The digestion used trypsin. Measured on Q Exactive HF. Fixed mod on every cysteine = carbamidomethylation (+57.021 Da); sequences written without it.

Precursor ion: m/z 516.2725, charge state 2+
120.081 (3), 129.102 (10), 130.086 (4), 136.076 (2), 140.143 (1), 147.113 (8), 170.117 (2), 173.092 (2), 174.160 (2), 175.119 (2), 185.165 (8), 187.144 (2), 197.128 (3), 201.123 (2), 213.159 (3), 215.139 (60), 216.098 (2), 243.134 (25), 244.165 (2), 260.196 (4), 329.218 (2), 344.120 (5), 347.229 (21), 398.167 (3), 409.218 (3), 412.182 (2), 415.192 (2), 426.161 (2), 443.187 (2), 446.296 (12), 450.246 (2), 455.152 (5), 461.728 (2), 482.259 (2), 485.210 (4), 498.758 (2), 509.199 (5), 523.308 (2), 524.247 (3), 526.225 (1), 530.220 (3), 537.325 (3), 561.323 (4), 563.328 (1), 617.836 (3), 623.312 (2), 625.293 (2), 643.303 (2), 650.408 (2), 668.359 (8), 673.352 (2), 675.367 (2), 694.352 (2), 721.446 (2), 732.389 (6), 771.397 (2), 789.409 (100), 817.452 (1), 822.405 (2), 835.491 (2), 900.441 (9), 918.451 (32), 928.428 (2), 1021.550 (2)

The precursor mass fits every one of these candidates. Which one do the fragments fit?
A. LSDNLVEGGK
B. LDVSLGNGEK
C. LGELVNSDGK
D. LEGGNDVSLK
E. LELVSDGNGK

D - LEGGNDVSLK. Counting the matched b and y ions gives 4 for A, 2 for B, 3 for C, 10 for D and 4 for E.

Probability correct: 0.99
Fragment matches: 789.41 [y8], 215.14 [a2], 918.45 [y9], 243.13 [b2], 347.23 [y3], 446.30 [y4], 129.10 [y1-18], 900.44 [y9-18], 147.11 [y1], 732.39 [y7], 344.12 [int. GGND], 260.20 [y2], 130.09 [y1-17], 561.32 [y5], 771.40 [y8-18], 201.12 [int. SL], 329.22 [y3-18], 675.37 [y6]
Looks chimeric with: VLTGGVDANALHRPK, 3+, precursor 516.63. Ions: 213.16 [b2], 244.17 [y2], 537.33 [y4], 650.41 [y5], 721.45 [y6], 835.49 [y7], 1021.55 [y9]